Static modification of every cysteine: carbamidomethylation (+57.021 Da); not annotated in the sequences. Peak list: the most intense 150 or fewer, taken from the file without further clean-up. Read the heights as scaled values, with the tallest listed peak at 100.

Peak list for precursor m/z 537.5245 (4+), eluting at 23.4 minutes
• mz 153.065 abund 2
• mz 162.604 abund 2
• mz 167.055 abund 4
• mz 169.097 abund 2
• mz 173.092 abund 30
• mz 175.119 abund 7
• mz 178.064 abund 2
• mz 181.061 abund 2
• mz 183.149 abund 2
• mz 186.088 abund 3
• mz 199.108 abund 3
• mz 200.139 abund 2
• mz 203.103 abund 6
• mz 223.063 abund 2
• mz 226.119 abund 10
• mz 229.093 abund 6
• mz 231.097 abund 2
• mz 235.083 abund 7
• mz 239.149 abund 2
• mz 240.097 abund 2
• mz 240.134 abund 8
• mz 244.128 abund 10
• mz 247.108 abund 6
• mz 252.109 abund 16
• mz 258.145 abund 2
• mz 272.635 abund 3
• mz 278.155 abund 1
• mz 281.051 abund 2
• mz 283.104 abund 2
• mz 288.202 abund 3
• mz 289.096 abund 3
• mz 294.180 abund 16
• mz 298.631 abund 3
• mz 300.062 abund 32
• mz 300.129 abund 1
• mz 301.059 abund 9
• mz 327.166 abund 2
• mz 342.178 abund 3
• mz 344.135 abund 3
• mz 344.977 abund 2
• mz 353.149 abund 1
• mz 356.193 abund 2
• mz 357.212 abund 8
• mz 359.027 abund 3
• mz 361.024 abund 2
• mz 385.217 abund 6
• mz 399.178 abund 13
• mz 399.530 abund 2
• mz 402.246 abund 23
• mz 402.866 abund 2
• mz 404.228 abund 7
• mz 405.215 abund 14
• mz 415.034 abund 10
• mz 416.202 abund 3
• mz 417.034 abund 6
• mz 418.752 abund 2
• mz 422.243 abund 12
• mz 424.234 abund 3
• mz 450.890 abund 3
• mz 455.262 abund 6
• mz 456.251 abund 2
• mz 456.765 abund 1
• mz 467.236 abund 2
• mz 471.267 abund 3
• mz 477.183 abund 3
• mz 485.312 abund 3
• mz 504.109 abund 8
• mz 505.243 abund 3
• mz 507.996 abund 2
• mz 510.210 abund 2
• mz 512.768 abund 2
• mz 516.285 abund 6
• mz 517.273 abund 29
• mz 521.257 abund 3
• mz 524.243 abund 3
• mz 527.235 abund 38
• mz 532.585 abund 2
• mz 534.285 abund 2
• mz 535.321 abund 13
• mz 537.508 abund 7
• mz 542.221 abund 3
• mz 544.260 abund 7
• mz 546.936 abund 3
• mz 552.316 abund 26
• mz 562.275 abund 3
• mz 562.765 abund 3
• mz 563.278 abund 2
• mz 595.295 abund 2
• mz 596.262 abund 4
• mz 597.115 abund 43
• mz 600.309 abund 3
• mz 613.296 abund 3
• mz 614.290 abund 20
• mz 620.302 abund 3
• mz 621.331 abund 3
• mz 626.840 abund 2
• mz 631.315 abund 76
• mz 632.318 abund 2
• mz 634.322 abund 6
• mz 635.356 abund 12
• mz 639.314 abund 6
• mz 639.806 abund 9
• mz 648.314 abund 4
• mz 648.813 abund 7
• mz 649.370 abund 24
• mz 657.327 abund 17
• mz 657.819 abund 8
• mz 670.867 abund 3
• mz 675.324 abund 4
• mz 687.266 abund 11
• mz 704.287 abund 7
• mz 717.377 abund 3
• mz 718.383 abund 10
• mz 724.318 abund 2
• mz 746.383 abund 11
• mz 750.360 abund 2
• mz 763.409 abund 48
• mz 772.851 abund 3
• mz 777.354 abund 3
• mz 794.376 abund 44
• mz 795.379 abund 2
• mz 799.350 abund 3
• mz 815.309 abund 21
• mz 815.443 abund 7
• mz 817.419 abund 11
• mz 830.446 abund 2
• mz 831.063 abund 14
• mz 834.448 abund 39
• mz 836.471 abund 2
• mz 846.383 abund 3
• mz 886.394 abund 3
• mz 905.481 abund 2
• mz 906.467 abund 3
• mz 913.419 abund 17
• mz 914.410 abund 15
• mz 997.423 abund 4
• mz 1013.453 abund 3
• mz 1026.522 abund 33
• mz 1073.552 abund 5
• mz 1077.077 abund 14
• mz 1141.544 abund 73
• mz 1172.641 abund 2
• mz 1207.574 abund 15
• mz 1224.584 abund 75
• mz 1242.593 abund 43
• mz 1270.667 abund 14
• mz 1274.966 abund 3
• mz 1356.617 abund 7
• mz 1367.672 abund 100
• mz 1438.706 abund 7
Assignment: KVEKPQGSGDDTAANNIQFK
P(correct): 0.99
Mods: none | Calculated mass: 2146.0655 Da | Measured neutral mass: 2146.069 Da | Order not shown by the fragments: K1-E3, P5-G9, F19-K20
What each peak is:
- y2, 294.180
- y3, 422.243
- y4, 535.321
- y5, 649.370
- y6, 763.409
- y7, 834.448
- y8, 905.481
- b3, 357.212
- b4, 485.312
- b9++, 456.251
- b10, 1026.522
- b11, 1141.544
- b12, 1242.593
- b13++, 657.327
- y3-H2O, 404.228
- y3-NH3, 405.215
- y6-NH3, 746.383
- y7-NH3, 817.419
- b8-H2O, 836.471
- b10-NH3++, 505.243
- b11-H2O++, 562.275
- b11-NH3++, 562.765
- b12-H2O, 1224.584
- b12-NH3++, 613.296
- b13-H2O++, 648.314
- b13-NH3++, 648.813
- int TAA-H2O, 226.119
- int TAA, 244.128
- int ANN, 300.129
- int NNI, 342.178
- int NIQ, 356.193
- int PQGSGD, 542.221

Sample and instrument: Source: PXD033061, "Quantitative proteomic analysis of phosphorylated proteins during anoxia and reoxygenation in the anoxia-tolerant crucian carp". Sampled organism(s): Carassius carassius. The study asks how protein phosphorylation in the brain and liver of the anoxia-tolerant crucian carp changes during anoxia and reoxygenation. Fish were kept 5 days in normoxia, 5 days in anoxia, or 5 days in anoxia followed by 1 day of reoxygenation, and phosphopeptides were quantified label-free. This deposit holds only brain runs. The sample was digested using trypsin. Spectrometer: Q Exactive.